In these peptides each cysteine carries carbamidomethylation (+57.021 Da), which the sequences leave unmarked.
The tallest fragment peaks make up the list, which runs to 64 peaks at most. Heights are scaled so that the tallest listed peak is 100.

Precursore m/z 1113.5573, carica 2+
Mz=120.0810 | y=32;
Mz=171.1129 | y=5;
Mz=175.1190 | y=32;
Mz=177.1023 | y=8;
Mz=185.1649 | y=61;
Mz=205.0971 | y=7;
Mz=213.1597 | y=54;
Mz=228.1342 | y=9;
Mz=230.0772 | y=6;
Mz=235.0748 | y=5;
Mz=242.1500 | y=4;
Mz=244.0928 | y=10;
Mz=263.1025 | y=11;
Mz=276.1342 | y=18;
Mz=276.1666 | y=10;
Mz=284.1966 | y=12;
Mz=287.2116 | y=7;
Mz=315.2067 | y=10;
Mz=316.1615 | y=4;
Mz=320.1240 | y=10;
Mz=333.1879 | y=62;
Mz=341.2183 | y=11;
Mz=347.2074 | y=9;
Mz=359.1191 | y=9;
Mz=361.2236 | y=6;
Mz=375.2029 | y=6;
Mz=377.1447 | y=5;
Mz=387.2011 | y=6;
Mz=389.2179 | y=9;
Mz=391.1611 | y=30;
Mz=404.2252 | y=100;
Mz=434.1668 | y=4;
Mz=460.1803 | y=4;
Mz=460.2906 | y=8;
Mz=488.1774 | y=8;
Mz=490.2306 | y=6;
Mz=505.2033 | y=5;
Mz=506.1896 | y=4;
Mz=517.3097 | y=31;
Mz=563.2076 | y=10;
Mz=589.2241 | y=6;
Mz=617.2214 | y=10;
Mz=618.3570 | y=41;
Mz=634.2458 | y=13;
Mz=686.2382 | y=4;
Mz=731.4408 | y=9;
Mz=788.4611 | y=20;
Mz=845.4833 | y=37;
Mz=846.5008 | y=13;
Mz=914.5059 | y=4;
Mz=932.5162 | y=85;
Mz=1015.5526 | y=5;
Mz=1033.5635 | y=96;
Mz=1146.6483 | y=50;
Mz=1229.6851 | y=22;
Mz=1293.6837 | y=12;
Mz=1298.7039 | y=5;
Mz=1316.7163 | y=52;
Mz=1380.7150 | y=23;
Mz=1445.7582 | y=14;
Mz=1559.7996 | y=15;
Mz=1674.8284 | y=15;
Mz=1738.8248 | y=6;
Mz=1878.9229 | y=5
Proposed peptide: IVAGFDNESM(+15.99)LTSGGLTIAGTR (confidence 99%)
Modified residues: oxidation on M10
Elemental formula: C94H156N26O34S
Precursor error: +0.1 ppm
Cleavages seen: 18 of 21
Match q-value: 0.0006
Organism: Spodoptera frugiperda
Measured neutral mass: 2225.100 Da
Peak identities:
120.0810  Imm-F
171.1129  VA internal
175.1190  y1
177.1023  GF-CO internal
185.1649  a2
205.0971  GF internal
213.1597  b2
228.1342  VAG internal
230.0772  DN internal
235.0748  SM(+15.99) internal
242.1500  IAG internal
244.0928  NE internal
263.1025  FD internal
276.1342  AGF internal
276.1666  y2
284.1966  b3
316.1615  y3-NH3
320.1240  GFD internal
333.1879  y3
341.2183  b4
359.1191  DNE internal
375.2029  VAGF internal
377.1447  FDN internal
387.2011  y4-NH3
391.1611  AGFD internal
404.2252  y4
434.1668  GFDN internal
506.1896  FDNE internal
517.3097  y5
618.3570  y6
731.4408  y7
788.4611  y8
845.4833  y9
914.5059  y10-H2O
932.5162  y10
1015.5526  y11-H2O
1033.5635  y11
1146.6483  y12
1229.6851  y13-CH4SO
1293.6837  y13
1316.7163  y14-CH4SO
1380.7150  y14
1445.7582  y15-CH4SO
1559.7996  y16-CH4SO
1674.8284  y17-CH4SO
1738.8248  y17
1878.9229  y19-CH4SO

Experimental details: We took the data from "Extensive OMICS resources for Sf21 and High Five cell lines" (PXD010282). Organisms in this study: Spodoptera frugiperda and Trichoplusia ni. Recorded for this sample: strain: Sf21; material: cells; extract: tryptic peptides, high pH reversed-phase prefractionated; method: MaxQuant Andromeda peak list, HCD FTMS. The peptides result from digestion with trypsin. Processing: isotope clusters collapsed and converted to charge 1; other peaks left as measured.